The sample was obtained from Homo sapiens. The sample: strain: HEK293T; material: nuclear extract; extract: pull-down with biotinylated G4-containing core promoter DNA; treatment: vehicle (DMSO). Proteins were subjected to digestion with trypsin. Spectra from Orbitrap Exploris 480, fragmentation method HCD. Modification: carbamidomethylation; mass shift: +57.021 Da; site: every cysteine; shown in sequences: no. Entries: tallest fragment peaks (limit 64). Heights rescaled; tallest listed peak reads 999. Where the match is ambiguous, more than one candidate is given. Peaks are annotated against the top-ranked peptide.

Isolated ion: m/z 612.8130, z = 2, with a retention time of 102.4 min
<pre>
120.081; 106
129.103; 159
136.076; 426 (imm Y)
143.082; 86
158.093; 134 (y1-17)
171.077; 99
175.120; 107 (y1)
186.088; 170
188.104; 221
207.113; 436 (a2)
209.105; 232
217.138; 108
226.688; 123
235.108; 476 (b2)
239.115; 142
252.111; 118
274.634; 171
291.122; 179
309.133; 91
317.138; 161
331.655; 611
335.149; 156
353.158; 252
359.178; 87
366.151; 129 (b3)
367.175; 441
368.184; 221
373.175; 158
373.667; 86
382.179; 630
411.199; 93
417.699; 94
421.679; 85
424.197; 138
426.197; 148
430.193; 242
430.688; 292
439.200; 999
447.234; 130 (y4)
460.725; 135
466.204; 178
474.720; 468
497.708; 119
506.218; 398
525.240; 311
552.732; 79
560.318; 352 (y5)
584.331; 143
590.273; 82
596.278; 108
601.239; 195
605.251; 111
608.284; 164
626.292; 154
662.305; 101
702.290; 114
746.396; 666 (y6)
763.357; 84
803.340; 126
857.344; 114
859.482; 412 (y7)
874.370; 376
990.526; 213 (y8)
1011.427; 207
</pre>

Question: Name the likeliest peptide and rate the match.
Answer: AYMLWLNASR (firm)